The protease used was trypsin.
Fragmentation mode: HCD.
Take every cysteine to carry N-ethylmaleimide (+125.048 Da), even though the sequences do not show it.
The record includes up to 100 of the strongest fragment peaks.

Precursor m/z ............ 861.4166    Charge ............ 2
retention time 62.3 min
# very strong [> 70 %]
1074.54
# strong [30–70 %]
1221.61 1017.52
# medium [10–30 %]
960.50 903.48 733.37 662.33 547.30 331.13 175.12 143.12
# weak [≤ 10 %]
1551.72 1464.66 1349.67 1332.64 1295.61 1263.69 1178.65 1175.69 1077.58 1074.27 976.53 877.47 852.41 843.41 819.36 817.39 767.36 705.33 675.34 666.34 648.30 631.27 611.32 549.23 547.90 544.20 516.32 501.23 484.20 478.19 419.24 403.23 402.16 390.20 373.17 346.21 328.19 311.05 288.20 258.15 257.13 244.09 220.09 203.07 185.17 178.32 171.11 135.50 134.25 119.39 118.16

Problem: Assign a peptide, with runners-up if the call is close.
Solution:
  AVSDQFGGGGIADQMIR [almost certain, 99%]

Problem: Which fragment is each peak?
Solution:
143.12: a2
171.11: b2
175.12: y1
203.07: SD internal
244.09: DQ internal
258.15: b3
288.20: y2
331.13: SDQ internal
373.17: b4
419.24: y3
484.20: b5-NH3
501.23: b5
547.30: y4
631.27: b6-NH3
648.30: b6
662.33: y5
666.34: y13-H2O^2
675.34: y13^2
705.33: b7
733.37: y6
767.36: y15-H2O^2
817.39: y16-NH3^2
819.36: b9
852.41: prec-H2O^2
903.48: y8
960.50: y9
1017.52: y10
1074.54: y11
1221.61: y12
1332.64: y13-NH3
1349.67: y13
1551.72: y15

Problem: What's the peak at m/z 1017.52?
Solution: It is y10 at m/z 1017.52: the last 10 residues (GGGIADQMIR), charge 1+.

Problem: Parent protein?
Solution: Chloride channel protein (FGENESH: predicted gene_6.310, A0A0K3CG23, Rhodotorula toruloides), residues 1356 to 1372; it is shared, with other genes numbering 2.